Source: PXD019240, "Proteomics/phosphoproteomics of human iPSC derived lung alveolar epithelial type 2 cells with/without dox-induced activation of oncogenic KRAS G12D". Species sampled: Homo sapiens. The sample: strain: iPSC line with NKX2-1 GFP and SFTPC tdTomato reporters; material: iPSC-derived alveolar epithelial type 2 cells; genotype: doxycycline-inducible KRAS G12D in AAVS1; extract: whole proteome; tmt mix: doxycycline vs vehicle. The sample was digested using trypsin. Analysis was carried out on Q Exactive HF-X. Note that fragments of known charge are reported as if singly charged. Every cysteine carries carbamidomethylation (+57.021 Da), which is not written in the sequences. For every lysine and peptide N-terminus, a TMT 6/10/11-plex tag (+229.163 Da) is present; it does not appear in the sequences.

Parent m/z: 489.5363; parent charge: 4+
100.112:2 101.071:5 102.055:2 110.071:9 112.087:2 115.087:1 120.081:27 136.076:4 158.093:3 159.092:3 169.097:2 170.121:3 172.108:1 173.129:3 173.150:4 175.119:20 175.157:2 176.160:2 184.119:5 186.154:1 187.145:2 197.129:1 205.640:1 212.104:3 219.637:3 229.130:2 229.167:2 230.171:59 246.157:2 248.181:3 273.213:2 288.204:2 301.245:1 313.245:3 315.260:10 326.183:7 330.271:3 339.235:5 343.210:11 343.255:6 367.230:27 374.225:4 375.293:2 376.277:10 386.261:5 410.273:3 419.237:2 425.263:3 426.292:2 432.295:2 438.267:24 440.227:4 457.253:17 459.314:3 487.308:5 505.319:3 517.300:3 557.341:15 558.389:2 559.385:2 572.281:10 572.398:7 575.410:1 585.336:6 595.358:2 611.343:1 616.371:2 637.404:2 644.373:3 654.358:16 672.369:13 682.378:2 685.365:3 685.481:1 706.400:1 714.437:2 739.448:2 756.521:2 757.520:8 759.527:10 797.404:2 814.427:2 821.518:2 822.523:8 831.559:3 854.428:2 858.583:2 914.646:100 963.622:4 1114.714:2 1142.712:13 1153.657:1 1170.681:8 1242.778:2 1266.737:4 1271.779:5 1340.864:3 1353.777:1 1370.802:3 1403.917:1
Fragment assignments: 175.119 (y1 +R), 246.157 (y2 +A), 343.210 (y3 +P), 172.108 (y3++), 457.253 (y4 +N), 229.130 (y4++), 572.281 (y5 +D), 685.365 (y6 +L), 1170.681 (y8 +KQ), 1370.802 (y10 +SL), 367.230 (b1 +H), 184.119 (b1++), 438.267 (b2 +A), 219.637 (b2++), 585.336 (b3 +F), 672.369 (b4 +S), 1142.712 (b6 +LK), 158.093 (y1-NH3), 326.183 (y3-NH3), 440.227 (y4-NH3), 1153.657 (y8-NH3), 1266.737 (y9-NH3), 1353.777 (y10-NH3), 654.358 (b4-H2O), 339.235 (a1), 410.273 (a2), 557.341 (a3), 644.373 (a4), 1114.714 (a6), 169.097 (internal-PA), 212.104 (internal-NP), 714.437 (internal-KQLD), 101.071 (imm(Q)), 110.071 (imm(H)), 112.087 (imm(R-NH3)), 120.081 (imm(F)), 230.171 (whole tag)
Putative peptide: HAFSLKQLDNPAR, 99%
Mods: only the fixed ones; Mass error: +0.3 ppm; Explained intensity: 54%; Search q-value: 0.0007; Source protein: Ubiquitin carboxyl-terminal hydrolase 5 (USP5, P45974); Species: Homo sapiens